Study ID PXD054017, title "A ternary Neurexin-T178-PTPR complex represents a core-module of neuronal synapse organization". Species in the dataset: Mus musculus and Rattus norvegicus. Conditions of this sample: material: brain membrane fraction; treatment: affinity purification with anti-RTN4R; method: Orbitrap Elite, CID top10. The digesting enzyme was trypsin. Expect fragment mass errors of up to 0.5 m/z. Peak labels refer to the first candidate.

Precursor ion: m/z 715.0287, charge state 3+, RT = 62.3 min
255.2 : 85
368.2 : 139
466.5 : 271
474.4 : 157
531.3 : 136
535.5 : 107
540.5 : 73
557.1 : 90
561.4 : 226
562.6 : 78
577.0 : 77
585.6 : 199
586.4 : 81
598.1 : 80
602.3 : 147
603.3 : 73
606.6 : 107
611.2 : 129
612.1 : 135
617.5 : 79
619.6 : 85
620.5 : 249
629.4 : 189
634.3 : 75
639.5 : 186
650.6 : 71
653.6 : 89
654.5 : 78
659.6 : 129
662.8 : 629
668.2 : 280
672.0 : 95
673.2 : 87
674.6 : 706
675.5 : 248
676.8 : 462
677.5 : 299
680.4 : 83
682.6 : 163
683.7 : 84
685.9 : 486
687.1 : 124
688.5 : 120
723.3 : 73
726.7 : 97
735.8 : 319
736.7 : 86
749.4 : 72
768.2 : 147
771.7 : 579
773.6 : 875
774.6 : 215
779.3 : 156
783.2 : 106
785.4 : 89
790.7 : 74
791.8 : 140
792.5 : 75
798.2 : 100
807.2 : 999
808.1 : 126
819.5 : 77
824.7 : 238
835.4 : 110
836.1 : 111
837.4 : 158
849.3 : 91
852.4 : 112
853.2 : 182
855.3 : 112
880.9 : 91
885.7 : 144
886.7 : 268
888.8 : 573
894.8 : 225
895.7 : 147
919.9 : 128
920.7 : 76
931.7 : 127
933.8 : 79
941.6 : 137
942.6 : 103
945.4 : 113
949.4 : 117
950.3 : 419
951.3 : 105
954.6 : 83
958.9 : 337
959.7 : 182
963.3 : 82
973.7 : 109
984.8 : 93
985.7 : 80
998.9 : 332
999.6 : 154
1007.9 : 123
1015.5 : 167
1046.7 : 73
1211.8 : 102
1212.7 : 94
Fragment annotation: {"773.6": "y7", "674.6": "y6 or y13 2+", "685.9": "b12 2+", "998.9": "b18 2+", "735.8": "b13 2+", "886.7": "y8", "561.4": "y5", "774.6": "y7 isotope", "629.4": "b11 2+", "474.4": "y4", "835.4": "b15 2+", "973.7": "y9", "535.5": "b9 2+", "880.9": "y16 2+", "933.8": "b17-H2O 2+", "562.6": "y5 isotope", "577.0": "b10-H2O 2+"}
Candidate sequences:
1. [Carbamidomethyl]-DNPHFQSGETSIVISDVLK | 30%
2. DNPH[Carbamidomethyl]FQSGETSIVISDVLK | 25%
3. D[Carbamidomethyl]NPHFQSGETSIVISDVLK | 20%
4. DNPHFQSGE[Carbamidomethyl]TSIVISDVLK | 10%
Precursor neutral mass: 2142.064 Da